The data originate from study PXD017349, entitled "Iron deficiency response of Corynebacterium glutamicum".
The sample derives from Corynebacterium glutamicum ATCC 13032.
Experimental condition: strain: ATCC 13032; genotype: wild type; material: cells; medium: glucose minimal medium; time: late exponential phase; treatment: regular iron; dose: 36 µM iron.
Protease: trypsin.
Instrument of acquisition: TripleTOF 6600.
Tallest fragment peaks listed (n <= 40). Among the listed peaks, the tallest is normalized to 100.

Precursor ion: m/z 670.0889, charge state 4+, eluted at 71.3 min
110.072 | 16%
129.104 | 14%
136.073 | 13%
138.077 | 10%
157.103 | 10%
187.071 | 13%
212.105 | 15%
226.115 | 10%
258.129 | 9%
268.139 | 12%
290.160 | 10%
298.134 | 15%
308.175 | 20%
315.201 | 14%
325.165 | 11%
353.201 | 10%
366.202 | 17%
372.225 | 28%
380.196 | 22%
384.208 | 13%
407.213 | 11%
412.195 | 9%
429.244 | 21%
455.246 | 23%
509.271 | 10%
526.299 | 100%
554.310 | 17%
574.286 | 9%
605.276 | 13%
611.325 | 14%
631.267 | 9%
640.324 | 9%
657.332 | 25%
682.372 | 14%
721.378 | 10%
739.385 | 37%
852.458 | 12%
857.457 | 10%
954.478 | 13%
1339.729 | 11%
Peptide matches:
* GLHFVGAGISGGEEGALNGPSIMPGGPAK 99%
Mods: none; Chemical formula: C117H185N33O37S; Precursor mass error: -2.4 ppm; Share of listed intensity explained: 71%; Bonds covered: 14 of 28; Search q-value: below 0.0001; Measured neutral mass: 2676.326 Da
Peak labels: 110.072 = imm. H, 129.104 = y1-H2O, 187.071 = int GE, 212.105 = int PGG, 290.160 = b3-H2O, 308.175 = b3, 315.201 = y3, 372.225 = y4, 380.196 = int PGGPA, 429.244 = y5, 455.246 = b4, 509.271 = y6-NH3, 526.299 = y6, 554.310 = b5, 611.325 = b6, 640.324 = y7-NH3, 657.332 = y7, 682.372 = b7, 721.378 = b8-H2O, 739.385 = b8, 852.458 = b9, 857.457 = y9, 954.478 = b21^2